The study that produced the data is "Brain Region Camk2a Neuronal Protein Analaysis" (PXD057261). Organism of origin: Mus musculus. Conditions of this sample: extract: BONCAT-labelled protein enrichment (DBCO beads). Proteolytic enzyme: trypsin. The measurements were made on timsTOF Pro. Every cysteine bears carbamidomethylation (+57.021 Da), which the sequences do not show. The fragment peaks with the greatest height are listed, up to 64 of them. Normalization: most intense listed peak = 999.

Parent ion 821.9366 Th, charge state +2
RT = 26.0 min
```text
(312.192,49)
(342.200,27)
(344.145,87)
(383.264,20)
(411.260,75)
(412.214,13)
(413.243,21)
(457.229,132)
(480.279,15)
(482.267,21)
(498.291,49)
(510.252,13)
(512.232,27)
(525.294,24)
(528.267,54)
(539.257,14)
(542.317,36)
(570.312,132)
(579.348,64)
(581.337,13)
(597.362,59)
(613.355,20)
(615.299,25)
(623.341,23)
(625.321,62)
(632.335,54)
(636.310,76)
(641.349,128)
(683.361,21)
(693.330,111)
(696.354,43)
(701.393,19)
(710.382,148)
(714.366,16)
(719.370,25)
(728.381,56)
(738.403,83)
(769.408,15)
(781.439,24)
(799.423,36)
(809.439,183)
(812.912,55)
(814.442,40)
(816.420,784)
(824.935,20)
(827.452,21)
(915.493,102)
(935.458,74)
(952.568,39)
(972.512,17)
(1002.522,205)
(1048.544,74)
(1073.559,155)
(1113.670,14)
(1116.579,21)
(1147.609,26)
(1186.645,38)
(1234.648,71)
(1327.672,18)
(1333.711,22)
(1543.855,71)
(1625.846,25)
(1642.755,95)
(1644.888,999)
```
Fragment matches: y6 (632.335); y7 (719.370); y8 (816.420); y9 (915.493); y10 (1002.522); y11 (1073.559); y12 (1186.645); b3 (344.145); b4 (457.229); b5 (570.312); b6 (641.349); b7 (728.381); b8 (827.452); b6-H2O (623.341); b8-H2O (809.439); a5 (542.317); a6 (613.355); LDL internal (342.200)
Possible sequences:
- DLDLLASVPSPSSVSR - very strong
Theoretical neutral mass: 1641.8574 Da; Explained intensity: 43%; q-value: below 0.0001; Source protein: Stromal membrane-associated protein 2 (Smap2, Q7TN29); Protein positions: 210-225; Species: Mus musculus; Precursor neutral mass: 1641.859 Da